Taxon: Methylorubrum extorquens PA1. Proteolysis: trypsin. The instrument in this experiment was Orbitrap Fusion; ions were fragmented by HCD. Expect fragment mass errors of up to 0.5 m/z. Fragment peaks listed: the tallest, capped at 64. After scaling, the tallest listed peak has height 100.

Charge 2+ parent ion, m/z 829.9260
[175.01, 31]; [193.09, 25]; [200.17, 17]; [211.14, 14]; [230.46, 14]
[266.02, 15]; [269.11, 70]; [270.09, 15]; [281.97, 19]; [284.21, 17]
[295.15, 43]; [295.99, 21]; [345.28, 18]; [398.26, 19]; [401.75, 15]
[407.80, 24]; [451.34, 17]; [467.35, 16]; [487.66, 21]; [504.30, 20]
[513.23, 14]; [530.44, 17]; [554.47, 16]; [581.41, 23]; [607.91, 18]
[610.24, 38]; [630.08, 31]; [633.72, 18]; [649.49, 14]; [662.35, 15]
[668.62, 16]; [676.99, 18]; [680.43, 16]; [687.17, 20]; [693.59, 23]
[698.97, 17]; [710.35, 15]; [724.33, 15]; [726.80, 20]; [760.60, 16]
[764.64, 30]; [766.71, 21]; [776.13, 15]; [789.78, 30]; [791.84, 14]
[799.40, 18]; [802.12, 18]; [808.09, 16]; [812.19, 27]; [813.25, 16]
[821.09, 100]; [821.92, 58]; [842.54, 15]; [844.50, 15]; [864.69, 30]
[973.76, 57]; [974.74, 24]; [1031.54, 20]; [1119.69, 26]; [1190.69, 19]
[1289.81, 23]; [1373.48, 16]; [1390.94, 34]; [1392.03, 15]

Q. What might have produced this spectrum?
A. HMTVAQNIAYGLNAR
ID confidence: almost certain

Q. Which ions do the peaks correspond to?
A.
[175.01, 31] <y1>; [193.09, 25] <n/a>; [200.17, 17] <n/a>; [211.14, 14] <n/a>; [230.46, 14] <n/a>
[266.02, 15] <n/a>; [269.11, 70] <b2>; [270.09, 15] <n/a>; [281.97, 19] <n/a>; [284.21, 17] <n/a>
[295.15, 43] <n/a>; [295.99, 21] <n/a>; [345.28, 18] <n/a>; [398.26, 19] <n/a>; [401.75, 15] <n/a>
[407.80, 24] <n/a>; [451.34, 17] <b4-18>; [467.35, 16] <n/a>; [487.66, 21] <n/a>; [504.30, 20] <n/a>
[513.23, 14] <n/a>; [530.44, 17] <y5>; [554.47, 16] <n/a>; [581.41, 23] <n/a>; [607.91, 18] <n/a>
[610.24, 38] <n/a>; [630.08, 31] <n/a>; [633.72, 18] <n/a>; [649.49, 14] <n/a>; [662.35, 15] <n/a>
[668.62, 16] <b6>; [676.99, 18] <n/a>; [680.43, 16] <n/a>; [687.17, 20] <n/a>; [693.59, 23] <y6>
[698.97, 17] <n/a>; [710.35, 15] <n/a>; [724.33, 15] <n/a>; [726.80, 20] <n/a>; [760.60, 16] <n/a>
[764.64, 30] <y7>; [766.71, 21] <n/a>; [776.13, 15] <n/a>; [789.78, 30] <n/a>; [791.84, 14] <n/a>
[799.40, 18] <n/a>; [802.12, 18] <n/a>; [808.09, 16] <n/a>; [812.19, 27] <n/a>; [813.25, 16] <n/a>
[821.09, 100] <p-18(2+)>; [821.92, 58] <n/a>; [842.54, 15] <n/a>; [844.50, 15] <n/a>; [864.69, 30] <n/a>
[973.76, 57] <n/a>; [974.74, 24] <n/a>; [1031.54, 20] <n/a>; [1119.69, 26] <y10>; [1190.69, 19] <y11>
[1289.81, 23] <y12>; [1373.48, 16] <n/a>; [1390.94, 34] <y13>; [1392.03, 15] <y13 13C>